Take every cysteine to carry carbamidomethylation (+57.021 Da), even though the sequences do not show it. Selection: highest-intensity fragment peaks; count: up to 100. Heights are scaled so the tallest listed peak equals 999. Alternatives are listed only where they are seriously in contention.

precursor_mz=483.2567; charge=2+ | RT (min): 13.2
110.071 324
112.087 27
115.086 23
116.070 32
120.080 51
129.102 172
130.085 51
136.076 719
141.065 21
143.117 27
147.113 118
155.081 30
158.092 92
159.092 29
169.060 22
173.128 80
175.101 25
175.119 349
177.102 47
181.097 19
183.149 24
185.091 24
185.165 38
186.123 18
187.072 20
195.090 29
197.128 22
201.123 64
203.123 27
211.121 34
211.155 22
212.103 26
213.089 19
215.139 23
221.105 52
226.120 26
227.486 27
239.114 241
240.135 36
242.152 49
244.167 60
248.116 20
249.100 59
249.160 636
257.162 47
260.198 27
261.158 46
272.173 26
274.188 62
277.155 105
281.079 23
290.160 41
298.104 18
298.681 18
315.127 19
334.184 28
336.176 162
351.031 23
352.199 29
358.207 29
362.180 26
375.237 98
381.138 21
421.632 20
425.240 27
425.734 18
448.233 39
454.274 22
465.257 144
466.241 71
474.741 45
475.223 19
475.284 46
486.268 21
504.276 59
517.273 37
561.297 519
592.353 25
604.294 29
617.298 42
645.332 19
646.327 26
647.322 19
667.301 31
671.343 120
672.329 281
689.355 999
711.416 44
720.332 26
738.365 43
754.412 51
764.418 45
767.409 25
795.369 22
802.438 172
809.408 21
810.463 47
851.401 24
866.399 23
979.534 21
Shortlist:
1. YLQGETVR (99%)
Mods: none | Theoretical neutral mass: 964.4978 Da | Backbone bonds with an ion: 7 of 7 | Observed mass: 964.499 Da | Order not shown by the fragments: none
Fragment annotation:
- y1, 175.119
- y2, 274.188
- y3, 375.237
- y4, 504.276
- y5, 561.297
- y6, 689.355
- y7, 802.438
- b2, 277.155
- y1-NH3, 158.092
- y2-NH3, 257.162
- y3-NH3, 358.207
- y4-H2O, 486.268
- y6-H2O, 671.343
- y6-NH3, 672.329
- y6-H2O++, 336.176
- a2, 249.160
- precursor-NH3++, 474.741
- GE-H2O internal, 169.060
- TV-CO internal, 173.128
- GE internal, 187.072
- TV internal, 201.123
- LQ internal, 242.152
- QGE internal, 315.127
- imm R-NH3, 112.087
- imm Y, 136.076

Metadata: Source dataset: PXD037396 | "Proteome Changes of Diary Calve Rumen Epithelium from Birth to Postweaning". Organism of origin: Bos taurus. Enzyme used for proteolysis: trypsin. Mass spectrometer Q Exactive HF, fragmentation HCD.